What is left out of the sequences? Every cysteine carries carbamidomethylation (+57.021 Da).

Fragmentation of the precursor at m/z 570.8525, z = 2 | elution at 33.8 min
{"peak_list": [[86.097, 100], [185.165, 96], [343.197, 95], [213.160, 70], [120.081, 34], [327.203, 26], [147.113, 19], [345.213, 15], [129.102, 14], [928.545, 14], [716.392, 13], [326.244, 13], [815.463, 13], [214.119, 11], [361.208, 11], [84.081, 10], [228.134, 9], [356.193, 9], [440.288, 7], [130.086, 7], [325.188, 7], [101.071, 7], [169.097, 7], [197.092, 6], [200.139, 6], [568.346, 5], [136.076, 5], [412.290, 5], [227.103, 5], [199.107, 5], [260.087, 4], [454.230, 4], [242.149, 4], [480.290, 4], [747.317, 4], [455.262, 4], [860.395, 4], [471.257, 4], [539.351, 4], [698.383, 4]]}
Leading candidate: not identified
Neutral mass: 1139.690 Da

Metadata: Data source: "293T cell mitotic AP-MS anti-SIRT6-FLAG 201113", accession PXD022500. The origin of the sample is Homo sapiens. Experimental condition: strain: HEK293T; material: cells; treatment: paclitaxel (mitotic arrest); time: mitosis; medium: DMEM with 10% fetal bovine serum; extract: anti-FLAG immunoprecipitation, in-gel digest. The peptides result from digestion with trypsin. Spectra were acquired by HCD fragmentation; the instrument was Q Exactive HF.